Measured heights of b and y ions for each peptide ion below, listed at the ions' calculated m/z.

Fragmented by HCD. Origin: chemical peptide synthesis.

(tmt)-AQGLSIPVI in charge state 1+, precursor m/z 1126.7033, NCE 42
231.17   3 [y2]; 301.21   59 [b1]; 328.22   3 [y3]; 429.27   56 [b2]; 486.29   100 [b3]; 599.37   83 [b4]; 686.40   56 [b5]; 799.49   3 [b6]

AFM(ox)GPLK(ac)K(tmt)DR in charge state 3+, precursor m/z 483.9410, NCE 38
175.12   24 [y1]; 219.11   11 [b2]; 290.15   1 [y2]; 324.21   2 [y3(2+)]; 366.15   2 [b3]; 409.26   6 [y4(2+)]; 465.80   5 [y5(2+)]; 514.33   27 [y6(2+)]; 542.84   100 [y7(2+)]; 616.36   26 [y8(2+)]
689.89   2 [y9(2+)]

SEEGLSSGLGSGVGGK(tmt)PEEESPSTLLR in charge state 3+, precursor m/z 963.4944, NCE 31
175.12   15 [y1]; 217.08   21 [b2]; 288.20   3 [y2]; 346.12   9 [b3]; 403.15   16 [b4]; 516.23   7 [b5]; 603.26   3 [b6]; 629.32   3 [y11(2+)]; 686.42   9 [y6]; 747.32   3 [b8]
773.45   15 [y7]; 807.95   6 [y12(2+)]; 816.43   3 [b16(2+)]; 836.46   12 [y13(2+)]; 860.40   4 [b9]; 864.95   54 [b17(2+)]; 902.49   7 [y8]; 914.50   13 [y15(2+)]; 929.47   3 [b18(2+)]; 943.02   33 [y16(2+)]
986.53   36 [y17(2+)]; 1015.04   100 [y18(2+)]; 1031.54   7 [y9]; 1071.58   22 [y19(2+)]; 1100.09   60 [y20(2+)]; 1143.61   64 [y21(2+)]; 1160.58   4 [y10]; 1187.13   100 [y22(2+)]; 1243.67   9 [y23(2+)]; 1257.63   49 [y11]
1272.18   15 [y24(2+)]; 1336.70   6 [y25(2+)]

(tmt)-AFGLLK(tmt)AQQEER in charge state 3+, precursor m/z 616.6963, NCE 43
175.12   100 [y1]; 301.21   64 [b1]; 304.16   77 [y2]; 433.20   5 [y3]; 448.28   18 [b2]; 505.30   38 [b3]; 544.87   29 [b6(2+)]; 559.31   2 [y7(2+)]; 561.26   6 [y4]; 580.38   12 [b7(2+)]
615.85   3 [y8(2+)]; 618.38   31 [b4]; 644.41   9 [b8(2+)]; 689.32   4 [y5]; 700.91   4 [y10(2+)]; 708.44   5 [b9(2+)]; 731.47   13 [b5]; 760.36   12 [y6]; 772.96   3 [b10(2+)]; 774.44   5 [y11(2+)]
837.48   4 [b11(2+)]; 1117.62   3 [y7]; 1230.70   2 [y8]

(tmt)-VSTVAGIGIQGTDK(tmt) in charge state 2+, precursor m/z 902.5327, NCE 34
329.24   50 [b1]; 376.28   100 [y1]; 416.27   26 [b2]; 491.30   17 [y2]; 517.32   49 [b3]; 592.35   9 [y3]; 616.39   55 [b4]; 649.37   40 [y4]; 687.42   49 [b5]; 744.45   50 [b6]
777.43   24 [y5]; 857.53   29 [b7]; 890.51   9 [y6]; 914.55   22 [b8]; 947.54   48 [y7]; 1027.63   11 [b9]; 1060.62   8 [y8]; 1117.64   21 [y9]; 1155.69   7 [b10]; 1188.68   21 [y10]
1287.75   5 [y11]; 1388.79   3 [y12]; 1428.79   5 [b13]; 1475.83   8 [y13]

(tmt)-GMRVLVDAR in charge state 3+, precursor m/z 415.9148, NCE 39
175.12   19 [y1]; 246.16   100 [y2]; 287.19   4 [b1]; 287.67   16 [b3(2+)]; 337.20   3 [b4(2+)]; 361.18   7 [y3]; 393.75   9 [b5(2+)]; 418.23   9 [b2]; 443.28   5 [b6(2+)]; 460.25   8 [y4]
500.79   37 [b7(2+)]; 536.31   2 [b8(2+)]; 573.34   8 [y5]; 574.33   3 [b3]; 672.40   4 [y6]; 673.40   1 [b4]

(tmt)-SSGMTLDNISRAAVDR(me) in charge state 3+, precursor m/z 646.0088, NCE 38
189.13   89 [y1]; 202.12   1 [y3(2+)]; 304.16   3 [y2]; 317.20   9 [b1]; 351.21   1 [y6(2+)]; 394.72   7 [y7(2+)]; 403.23   3 [y3]; 404.23   6 [b2]; 451.26   3 [y8(2+)]; 461.26   8 [b3]
474.27   7 [y4]; 508.29   100 [y9(2+)]; 545.30   15 [y5]; 565.80   3 [y10(2+)]; 592.30   19 [b4]; 622.34   3 [y11(2+)]; 672.87   3 [y12(2+)]; 693.34   21 [b5]; 696.36   5 [b11(2+)]; 731.88   1 [b12(2+)]
738.39   2 [y13(2+)]; 766.90   4 [y14(2+)]; 767.40   9 [b13(2+)]; 788.44   2 [y7]; 806.43   5 [b6]; 810.41   8 [y15(2+)]; 816.93   4 [b14(2+)]; 874.45   31 [b15(2+)]; 921.45   28 [b7]; 1035.50   8 [b8]
1148.58   1 [b9]

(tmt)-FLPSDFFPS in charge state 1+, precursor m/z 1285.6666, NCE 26
203.10   1 [y2]; 350.17   1 [y3]; 377.24   15 [b1]; 490.32   57 [b2]; 587.38   2 [b3]; 674.41   6 [b4]; 789.43   74 [b5]; 796.35   14 [y7]; 909.44   8 [y8]; 936.50   45 [b6]
1083.57   100 [b7]; 1180.62   5 [b8]

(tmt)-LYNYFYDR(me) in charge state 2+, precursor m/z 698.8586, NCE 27
189.13   100 [y1]; 304.16   2 [y2]; 343.25   28 [b1]; 467.22   2 [y3]; 506.32   8 [b2]; 614.29   4 [y4]; 620.36   7 [b3]; 783.42   8 [b4]; 891.40   5 [y6]; 930.49   7 [b5]
1054.46   11 [y7]; 1093.56   4 [b6]; 1208.58   32 [b7]

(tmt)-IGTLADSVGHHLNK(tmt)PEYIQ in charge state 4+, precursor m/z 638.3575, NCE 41
147.08   100 [y1]; 260.16   19 [y2]; 343.25   23 [b1]; 400.28   18 [b2]; 501.32   97 [b3]; 590.83   16 [b10(2+)]; 614.41   74 [b4]; 634.70   19 [b14(3+)]; 649.32   4 [y5]; 659.36   24 [b11(2+)]
685.44   19 [b5]; 710.07   33 [b16(3+)]; 715.90   7 [b12(2+)]; 754.41   19 [y10(2+)]; 764.42   13 [b17(3+)]; 772.92   8 [b13(2+)]; 800.47   46 [b6]; 887.50   27 [b7]; 986.57   14 [b8]; 1043.59   31 [b9]
1180.65   12 [b10]

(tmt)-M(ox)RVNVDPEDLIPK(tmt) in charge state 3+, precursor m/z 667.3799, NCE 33
237.17   10 [y2(2+)]; 376.28   5 [y1]; 473.33   100 [y2]; 480.76   84 [b6(2+)]; 586.41   6 [y3]; 593.81   2 [b8(2+)]; 651.32   26 [b9(2+)]; 699.50   7 [y4]; 707.86   17 [b10(2+)]; 764.41   9 [b11(2+)]
812.47   1 [y12(2+)]; 814.52   2 [y5]; 960.51   2 [b6]; 1040.62   17 [y7]